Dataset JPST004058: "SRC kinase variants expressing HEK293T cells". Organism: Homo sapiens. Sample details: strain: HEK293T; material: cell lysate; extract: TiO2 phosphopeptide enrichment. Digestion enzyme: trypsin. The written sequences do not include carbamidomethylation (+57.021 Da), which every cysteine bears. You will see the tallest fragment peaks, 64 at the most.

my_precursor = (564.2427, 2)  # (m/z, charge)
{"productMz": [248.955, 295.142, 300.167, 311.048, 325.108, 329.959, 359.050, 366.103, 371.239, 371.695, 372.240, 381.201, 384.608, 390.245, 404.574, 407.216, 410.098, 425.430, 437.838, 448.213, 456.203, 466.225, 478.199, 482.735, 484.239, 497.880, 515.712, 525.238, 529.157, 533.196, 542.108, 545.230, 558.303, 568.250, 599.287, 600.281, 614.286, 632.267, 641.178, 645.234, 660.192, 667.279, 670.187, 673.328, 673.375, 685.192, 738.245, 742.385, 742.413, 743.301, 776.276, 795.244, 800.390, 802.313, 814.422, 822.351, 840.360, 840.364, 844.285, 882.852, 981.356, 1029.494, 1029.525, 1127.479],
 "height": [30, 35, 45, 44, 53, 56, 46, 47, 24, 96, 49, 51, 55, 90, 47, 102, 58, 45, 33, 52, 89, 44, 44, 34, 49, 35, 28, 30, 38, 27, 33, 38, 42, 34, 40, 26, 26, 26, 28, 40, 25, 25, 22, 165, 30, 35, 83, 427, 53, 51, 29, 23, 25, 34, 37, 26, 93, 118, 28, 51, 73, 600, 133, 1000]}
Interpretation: SEAPS(ph)GESRK (tentative); SEAPSGES(ph)RK (tentative)
Same sequence; the site is what is uncertain.
Measured neutral mass: 1126.471 Da
Fragment matches for the first candidate: 371.695 (y7-H3PO4 2+); 372.240 (y3-H2O); 390.245 (y3); 407.216 (y8-H3PO4 2+); 456.203 (y8 2+); 558.303 (y5-H2O); 738.245 (b7); 742.385 (y7-H3PO4); 743.301 (y6); 822.351 (y7-H2O); 840.360 (y7); 981.356 (b9); 1127.479 (p)